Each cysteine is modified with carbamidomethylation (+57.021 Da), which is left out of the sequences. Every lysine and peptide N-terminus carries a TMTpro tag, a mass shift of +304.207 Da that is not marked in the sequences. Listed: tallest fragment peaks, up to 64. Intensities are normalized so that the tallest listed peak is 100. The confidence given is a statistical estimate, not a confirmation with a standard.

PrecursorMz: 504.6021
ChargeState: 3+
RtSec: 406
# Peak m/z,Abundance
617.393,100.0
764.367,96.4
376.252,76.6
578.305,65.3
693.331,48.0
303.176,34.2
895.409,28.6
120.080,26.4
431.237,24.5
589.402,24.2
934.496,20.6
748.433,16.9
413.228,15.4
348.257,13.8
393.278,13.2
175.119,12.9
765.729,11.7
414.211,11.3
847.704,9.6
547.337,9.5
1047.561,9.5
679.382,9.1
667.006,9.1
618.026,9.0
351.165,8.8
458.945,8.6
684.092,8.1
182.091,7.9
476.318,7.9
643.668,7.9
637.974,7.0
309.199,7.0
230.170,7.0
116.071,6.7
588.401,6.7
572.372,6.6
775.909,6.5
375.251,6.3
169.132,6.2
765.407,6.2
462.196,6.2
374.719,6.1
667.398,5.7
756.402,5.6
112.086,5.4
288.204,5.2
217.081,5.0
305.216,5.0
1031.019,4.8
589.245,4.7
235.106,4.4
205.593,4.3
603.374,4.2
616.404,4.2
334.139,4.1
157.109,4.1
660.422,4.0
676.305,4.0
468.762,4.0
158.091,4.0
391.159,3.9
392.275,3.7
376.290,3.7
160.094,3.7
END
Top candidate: AQLMADFQAGR
Confidence: very strong, 99%
Other possibilities: none close
Chemical formula: C59[13C]7H107N17[15N]2O19S | Calculated monoisotopic mass: 1510.7887 Da | Precursor error: -2.8 ppm | Cleavages seen: 8 of 10 | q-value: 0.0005 | Protein match: Plectin (PLEC, Q15149) | Residues: 3739-3749 | Species: Homo sapiens | Neutral mass: 1510.784 Da
Labelled peaks: 175.119 y1+; 303.176 y3+; 431.237 y4+; 578.305 y5+; 693.331 y6+; 764.367 y7+; 895.409 y8+; 376.252 b1+; 617.393 b3+; 748.433 b4+; 934.496 b6+; 157.109 y1-H2O+; 158.091 y1-NH3+; 413.228 y4-H2O+; 414.211 y4-NH3+; 676.305 y6-NH3+; 348.257 a1+; 476.318 a2+; 589.402 a3+; 756.402 parent++; 334.139 int(ADF); 391.159 int(DFQ); 462.196 int(ADFQ); 112.086 immonium R-NH3; 120.080 immonium F; 305.216 intact tag

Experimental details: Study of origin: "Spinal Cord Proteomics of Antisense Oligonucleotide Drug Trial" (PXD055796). This one is from Homo sapiens. Conditions of this sample: run type: fraction series; material: spinal cord tissue; extract: high-pH reversed-phase peptide fraction; fraction: 86. The digestion used trypsin. Spectra were acquired by HCD fragmentation; the instrument was Orbitrap Astral.